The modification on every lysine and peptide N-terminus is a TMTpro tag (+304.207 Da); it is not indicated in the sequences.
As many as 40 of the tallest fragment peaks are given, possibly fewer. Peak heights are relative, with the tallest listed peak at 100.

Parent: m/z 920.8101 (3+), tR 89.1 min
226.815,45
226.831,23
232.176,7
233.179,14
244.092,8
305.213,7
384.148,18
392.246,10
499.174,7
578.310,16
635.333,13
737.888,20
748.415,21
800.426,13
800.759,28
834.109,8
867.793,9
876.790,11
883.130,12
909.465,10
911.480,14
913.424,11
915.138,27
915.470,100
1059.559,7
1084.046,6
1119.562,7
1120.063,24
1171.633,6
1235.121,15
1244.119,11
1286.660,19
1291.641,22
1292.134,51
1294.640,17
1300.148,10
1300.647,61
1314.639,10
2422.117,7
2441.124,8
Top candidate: SGEGLYFIDKELSTLDTQN, carrying a sodium ion in place of a proton (+21.982 Da) at an undetermined site (good, 90%)
Precursor neutral mass: 2759.408 Da
What each peak is:
244.092 → y2-NH3
305.213 → cleaved tag
392.246 → b1
499.174 → y4
578.310 → b3
635.333 → b4
737.888 → y10^2
748.415 → b5
911.480 → b6
913.424 → y8
915.138 → p-NH3^3
1171.633 → b8
1286.660 → b9

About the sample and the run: enzyme=trypsin. Run on Orbitrap Fusion Lumos.